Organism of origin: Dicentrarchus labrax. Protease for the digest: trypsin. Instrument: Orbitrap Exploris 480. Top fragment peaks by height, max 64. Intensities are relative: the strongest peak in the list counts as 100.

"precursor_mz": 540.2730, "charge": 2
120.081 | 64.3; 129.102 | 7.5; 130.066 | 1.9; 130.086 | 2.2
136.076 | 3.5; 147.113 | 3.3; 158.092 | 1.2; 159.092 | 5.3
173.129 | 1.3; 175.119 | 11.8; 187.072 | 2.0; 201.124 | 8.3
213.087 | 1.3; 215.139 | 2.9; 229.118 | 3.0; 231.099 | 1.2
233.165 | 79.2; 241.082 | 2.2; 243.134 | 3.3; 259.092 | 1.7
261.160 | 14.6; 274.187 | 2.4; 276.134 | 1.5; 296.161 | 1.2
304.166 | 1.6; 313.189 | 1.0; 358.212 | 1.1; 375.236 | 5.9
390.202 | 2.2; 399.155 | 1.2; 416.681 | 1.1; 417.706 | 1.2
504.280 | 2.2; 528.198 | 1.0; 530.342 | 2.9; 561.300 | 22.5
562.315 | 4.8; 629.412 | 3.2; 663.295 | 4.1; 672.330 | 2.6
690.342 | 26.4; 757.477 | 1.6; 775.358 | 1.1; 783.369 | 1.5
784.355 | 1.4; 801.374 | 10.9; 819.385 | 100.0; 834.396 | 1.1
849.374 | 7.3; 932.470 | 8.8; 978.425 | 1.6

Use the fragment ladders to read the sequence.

Precursor m/z 540.2730, charge 2+, neutral mass 1078.531 Da.

y ions: C-terminus first, starting mass water plus a proton (19.018):
y1 175.119: +156.101 = R
y2 274.187: +99.068 = V
y3 375.236: +101.049 = T
y4 504.280: +129.044 = E
y5 561.300: +57.020 = G
y6 690.342: +129.042 = E
y7 819.385: +129.043 = E
y8 932.470: +113.085 = L/I
Delta mass, final y ion to intact peptide (MH+): 147.07 = F

Starting from a proton (1.007), the b series reads from the N-terminus:
b2 261.160: +260.153 = a gap that fits F + L/I (order open)
b3 390.202: +129.042 = E

Result: FIEEGETVR, 1078.529 Da (calculated). Caveat: nothing in these steps tells L from I.

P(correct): 0.99
Matched peaks:
- y7, 819.385
- a2, 233.165
- imm F, 120.081
- y6, 690.342
- y5, 561.300
- b2, 261.160
- y1, 175.119
- y7-H2O, 801.374
- y8, 932.470
- int TV, 201.124
- y3, 375.236
- int IE, 243.134
- int IE-CO, 215.139
- y6-H2O, 672.330
- y2, 274.187
- y4, 504.280
- b3, 390.202
- int EE-H2O, 241.082
- int EG, 187.072
- int EE, 259.092
- int TV-CO, 173.129
- int ET-H2O, 213.087
- int ET, 231.099
- y1-NH3, 158.092
- y3-NH3, 358.212